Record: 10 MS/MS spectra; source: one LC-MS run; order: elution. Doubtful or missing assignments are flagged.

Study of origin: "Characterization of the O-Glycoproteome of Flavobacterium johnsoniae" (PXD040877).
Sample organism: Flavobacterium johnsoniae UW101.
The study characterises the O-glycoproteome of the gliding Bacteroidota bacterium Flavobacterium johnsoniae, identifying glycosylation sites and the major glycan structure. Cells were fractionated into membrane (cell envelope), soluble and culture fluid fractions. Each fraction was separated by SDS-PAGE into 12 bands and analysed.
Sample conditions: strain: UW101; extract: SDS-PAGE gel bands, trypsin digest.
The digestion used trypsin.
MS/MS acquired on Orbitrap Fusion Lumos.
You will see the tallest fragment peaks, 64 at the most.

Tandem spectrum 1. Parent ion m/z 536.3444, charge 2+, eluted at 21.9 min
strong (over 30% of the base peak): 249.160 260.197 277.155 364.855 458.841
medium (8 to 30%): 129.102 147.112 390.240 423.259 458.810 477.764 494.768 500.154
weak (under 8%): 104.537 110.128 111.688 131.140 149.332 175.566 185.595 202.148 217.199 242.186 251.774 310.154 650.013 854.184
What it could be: no peptide assigned

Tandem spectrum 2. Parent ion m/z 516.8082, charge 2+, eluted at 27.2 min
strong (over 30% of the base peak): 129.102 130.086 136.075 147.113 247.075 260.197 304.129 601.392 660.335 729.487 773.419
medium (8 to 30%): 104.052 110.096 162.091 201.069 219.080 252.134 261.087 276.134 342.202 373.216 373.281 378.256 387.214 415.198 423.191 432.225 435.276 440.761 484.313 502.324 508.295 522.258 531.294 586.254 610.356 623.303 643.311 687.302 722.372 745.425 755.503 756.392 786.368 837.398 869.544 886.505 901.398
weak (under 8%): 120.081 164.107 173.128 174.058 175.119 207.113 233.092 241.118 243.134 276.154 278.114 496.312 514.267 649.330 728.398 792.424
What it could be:
#1 [Acetyl]-MKTKELLK: weak, 60%
#2 something unlisted: weak, 40%
Fragment ions: 104.052 (immonium M), 129.102 (y1-18), 130.086 (y1-17), 147.113 (y1), 174.058 (b1), 243.134 (internal EL), 260.197 (y2), 373.281 (y3), 387.214 (b6^2+), 484.313 (y4-18), 502.324 (y4), 508.295 (p-17^2+), 514.267 (b4-17), 531.294 (b4), 643.311 (b5-17), 660.335 (b5), 745.425 (a6), 756.392 (b6-17), 773.419 (b6), 886.505 (b7)
Probably mixed in: MDVTYM[Oxidation]EK, 2+, precursor 516.72. Ions: 247.075 (b2), 276.154 (y2), 423.191 (y3), 586.254 (y4), 687.302 (y5), 786.368 (y6), 901.398 (y7)

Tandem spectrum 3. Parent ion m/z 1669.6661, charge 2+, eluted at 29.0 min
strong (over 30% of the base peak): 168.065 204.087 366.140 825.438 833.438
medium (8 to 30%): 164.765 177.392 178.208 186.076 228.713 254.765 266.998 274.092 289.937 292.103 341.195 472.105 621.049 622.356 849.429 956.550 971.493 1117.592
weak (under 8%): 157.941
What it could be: none found

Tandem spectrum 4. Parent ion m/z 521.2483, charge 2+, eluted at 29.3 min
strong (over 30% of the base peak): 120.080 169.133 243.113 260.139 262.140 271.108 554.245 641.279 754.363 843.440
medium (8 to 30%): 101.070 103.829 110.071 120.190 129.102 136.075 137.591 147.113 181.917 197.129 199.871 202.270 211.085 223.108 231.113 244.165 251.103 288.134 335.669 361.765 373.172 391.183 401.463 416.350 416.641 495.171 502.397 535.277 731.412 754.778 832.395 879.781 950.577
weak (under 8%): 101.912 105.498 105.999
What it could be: unassigned

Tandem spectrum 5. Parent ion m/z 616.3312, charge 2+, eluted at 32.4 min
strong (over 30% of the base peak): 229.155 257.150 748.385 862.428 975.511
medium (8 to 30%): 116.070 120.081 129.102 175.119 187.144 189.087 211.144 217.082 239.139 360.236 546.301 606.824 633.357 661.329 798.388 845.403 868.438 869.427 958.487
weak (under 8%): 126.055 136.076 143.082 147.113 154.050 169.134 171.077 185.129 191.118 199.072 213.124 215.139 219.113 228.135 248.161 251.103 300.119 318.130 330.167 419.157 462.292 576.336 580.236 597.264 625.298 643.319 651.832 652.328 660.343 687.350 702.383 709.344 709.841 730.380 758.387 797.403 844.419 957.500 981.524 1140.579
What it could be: none found

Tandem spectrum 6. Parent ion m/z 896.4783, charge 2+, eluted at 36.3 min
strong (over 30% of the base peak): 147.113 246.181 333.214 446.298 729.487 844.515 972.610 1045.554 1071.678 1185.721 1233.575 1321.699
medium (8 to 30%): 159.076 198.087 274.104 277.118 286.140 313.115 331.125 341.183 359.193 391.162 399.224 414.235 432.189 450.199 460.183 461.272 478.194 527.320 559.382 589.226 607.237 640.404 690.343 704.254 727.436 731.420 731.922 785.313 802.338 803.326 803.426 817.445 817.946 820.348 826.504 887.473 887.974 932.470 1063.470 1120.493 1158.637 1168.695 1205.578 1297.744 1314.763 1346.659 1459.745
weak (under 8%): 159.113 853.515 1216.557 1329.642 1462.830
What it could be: no confident match

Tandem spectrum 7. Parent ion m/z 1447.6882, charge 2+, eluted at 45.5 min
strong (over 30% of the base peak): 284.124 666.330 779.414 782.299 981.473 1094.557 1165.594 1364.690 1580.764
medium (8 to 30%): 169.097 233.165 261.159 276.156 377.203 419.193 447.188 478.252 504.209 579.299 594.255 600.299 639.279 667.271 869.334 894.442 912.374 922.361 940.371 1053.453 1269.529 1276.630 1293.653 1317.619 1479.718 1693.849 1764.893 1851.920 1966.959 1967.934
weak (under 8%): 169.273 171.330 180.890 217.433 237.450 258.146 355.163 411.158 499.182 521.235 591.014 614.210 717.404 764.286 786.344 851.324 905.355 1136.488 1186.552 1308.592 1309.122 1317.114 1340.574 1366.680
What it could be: none found
Part of the spectrum fits: FIPADYGYDSALTDAQAISDLSTTTEK, 2+, precursor 1447.19. Ions: 261.159 (b2), 276.156 (y2), 377.203 (y3), 478.252 (y4), 579.299 (y5), 666.330 (y6), 779.414 (y7), 894.442 (y8), 981.473 (y9), 1094.557 (y10), 1165.594 (y11), 1293.653 (y12), 1364.690 (y13), 1479.718 (y14), 1580.764 (y15), 1693.849 (y16), 1764.893 (y17), 1851.920 (y18)

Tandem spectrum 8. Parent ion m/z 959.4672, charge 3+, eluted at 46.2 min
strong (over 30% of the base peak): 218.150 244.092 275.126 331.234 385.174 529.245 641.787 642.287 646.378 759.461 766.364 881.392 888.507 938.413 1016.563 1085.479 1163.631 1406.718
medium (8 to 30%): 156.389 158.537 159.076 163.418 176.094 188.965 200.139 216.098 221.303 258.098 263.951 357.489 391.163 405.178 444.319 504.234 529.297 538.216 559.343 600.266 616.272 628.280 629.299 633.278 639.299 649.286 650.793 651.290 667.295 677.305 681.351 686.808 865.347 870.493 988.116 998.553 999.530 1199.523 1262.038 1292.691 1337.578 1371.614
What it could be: unidentified

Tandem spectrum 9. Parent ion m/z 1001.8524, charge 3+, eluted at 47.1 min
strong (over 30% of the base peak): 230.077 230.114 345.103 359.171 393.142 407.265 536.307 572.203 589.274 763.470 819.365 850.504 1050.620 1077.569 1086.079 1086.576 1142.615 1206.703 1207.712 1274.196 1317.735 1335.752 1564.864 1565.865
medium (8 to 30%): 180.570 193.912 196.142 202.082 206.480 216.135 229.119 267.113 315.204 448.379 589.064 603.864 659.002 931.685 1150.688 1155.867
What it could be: no confident match

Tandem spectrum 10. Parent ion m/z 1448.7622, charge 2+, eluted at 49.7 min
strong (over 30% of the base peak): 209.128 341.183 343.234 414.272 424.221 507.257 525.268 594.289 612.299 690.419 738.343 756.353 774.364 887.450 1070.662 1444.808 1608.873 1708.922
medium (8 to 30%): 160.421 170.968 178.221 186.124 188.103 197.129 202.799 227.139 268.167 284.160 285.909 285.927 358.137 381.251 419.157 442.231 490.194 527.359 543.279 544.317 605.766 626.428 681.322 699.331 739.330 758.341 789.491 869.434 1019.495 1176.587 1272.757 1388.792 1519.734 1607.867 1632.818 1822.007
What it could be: unassigned